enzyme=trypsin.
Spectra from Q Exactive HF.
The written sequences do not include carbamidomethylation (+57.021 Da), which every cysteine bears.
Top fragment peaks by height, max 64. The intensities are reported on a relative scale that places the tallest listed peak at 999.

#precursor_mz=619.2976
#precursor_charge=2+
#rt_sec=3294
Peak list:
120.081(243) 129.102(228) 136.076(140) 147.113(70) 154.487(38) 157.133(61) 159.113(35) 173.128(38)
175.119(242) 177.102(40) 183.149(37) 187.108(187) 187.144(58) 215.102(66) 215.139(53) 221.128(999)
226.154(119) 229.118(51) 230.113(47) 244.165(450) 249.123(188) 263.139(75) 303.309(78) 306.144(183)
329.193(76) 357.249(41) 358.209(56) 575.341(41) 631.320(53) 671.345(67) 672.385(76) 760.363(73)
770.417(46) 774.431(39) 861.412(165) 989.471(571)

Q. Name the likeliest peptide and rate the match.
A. {"TFGATECINPK": "99%"}

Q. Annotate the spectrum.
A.
F immonium: 120.081
y1-H2O: 129.102
y1: 147.113
a2: 221.128
y2-H2O: 226.154
int GAT: 230.113
y2: 244.165
b2: 249.123
b3: 306.144
y3: 358.209
y5: 631.320
y6: 760.363
y7: 861.412
y9: 989.471

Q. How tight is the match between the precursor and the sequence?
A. Referenced to the computed m/z of 619.2977, the error is -0.2 ppm.

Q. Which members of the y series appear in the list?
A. y1, y2, y3, y5, y6, y7 and y9.